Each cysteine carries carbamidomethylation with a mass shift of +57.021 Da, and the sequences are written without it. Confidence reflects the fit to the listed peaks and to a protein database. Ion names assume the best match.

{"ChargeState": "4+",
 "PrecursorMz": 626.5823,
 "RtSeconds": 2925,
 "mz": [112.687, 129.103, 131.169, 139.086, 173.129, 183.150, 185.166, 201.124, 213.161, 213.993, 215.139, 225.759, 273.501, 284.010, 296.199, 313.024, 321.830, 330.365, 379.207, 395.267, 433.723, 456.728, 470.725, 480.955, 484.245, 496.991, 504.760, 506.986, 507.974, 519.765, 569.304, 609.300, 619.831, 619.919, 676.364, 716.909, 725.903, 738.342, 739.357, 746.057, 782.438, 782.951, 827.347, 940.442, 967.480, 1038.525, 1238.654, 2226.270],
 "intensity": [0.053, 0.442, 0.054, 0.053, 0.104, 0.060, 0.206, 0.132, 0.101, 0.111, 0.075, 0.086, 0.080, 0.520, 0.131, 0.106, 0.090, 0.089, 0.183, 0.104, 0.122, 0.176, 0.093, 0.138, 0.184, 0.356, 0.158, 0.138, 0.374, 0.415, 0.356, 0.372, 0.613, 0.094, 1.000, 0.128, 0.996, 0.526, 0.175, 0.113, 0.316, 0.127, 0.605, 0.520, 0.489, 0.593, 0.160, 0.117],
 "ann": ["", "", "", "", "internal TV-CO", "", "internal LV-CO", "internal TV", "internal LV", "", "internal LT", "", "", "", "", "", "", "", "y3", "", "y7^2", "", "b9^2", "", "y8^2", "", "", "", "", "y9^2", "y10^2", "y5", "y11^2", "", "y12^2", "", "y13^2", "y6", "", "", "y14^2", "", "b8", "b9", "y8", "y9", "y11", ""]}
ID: GDAKPEDNLLVLTVATKETEGFR 99%
Formula: C109H179N29O38
Calculated monoisotopic mass: 2502.2966 Da
Intensity explained: 67%
Backbone bonds with an ion: 12 of 22
From protein: Procollagen-lysine,2-oxoglutarate 5-dioxygenase 1 (PLOD1, Q02809)
Protein positions: 20-42
Observed mass: 2502.300 Da
Order not shown by the fragments: G1-N8, T19-E20, G21-R23

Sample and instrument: Species: Homo sapiens. Digestion of the proteins employed trypsin. The fragments were produced by HCD.